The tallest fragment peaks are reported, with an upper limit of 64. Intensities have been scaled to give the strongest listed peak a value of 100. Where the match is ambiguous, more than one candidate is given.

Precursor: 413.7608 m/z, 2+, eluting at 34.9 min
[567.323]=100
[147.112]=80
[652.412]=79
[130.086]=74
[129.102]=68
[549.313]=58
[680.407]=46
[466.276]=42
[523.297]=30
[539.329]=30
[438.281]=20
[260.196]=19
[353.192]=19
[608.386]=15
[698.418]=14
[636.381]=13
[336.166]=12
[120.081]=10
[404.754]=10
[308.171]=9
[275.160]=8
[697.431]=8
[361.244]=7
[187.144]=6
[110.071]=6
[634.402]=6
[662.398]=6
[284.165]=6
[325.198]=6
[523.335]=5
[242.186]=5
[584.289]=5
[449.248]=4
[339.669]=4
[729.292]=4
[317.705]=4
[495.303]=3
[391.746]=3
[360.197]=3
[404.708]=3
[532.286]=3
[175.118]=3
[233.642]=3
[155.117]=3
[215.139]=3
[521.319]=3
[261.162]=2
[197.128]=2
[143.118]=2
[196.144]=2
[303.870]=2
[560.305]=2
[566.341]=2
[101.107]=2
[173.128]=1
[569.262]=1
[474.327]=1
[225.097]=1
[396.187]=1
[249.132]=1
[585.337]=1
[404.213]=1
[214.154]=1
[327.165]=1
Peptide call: KVTHTLK, 80%; or other, 20%
Fragment annotation:
| m/z | ion |
|---|---|
| 567.323 | b(5) |
| 147.112 | y(1) |
| 652.412 | a(6) |
| 130.086 | y(1)-NH3 |
| 129.102 | y(1)-H2O |
| 549.313 | b(5)-H2O |
| 680.407 | b(6) |
| 466.276 | b(4) |
| 539.329 | a(5) |
| 438.281 | a(4) |
| 260.196 | y(2) |
| 698.418 | y(6) |
| 404.754 | precursor-H2O^2+ |
| 275.160 | b(5)-H2O^2+ |
| 361.244 | y(3) |
| 187.144 | internal TL-CO |
| 110.071 | immonium H |
| 662.398 | b(6)-H2O |
| 284.165 | b(5)^2+ |
| 242.186 | y(2)-H2O |
| 449.248 | b(4)-NH3 |
| 233.642 | b(4)^2+ |
| 215.139 | internal TL |
| 197.128 | internal TL-H2O |
| 101.107 | a(1) |

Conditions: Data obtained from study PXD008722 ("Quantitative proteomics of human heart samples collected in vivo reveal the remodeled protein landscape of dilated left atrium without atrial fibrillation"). The sample derives from Homo sapiens. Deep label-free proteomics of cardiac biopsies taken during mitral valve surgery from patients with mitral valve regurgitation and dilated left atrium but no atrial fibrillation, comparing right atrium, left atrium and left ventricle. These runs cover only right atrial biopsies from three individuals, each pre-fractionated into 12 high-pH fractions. Sample conditions: material: right atrium biopsy; clinical group: mitral valve regurgitation; fraction: 3. Protein digestion was performed with trypsin. Instrument: Q Exactive (fragmentation by HCD).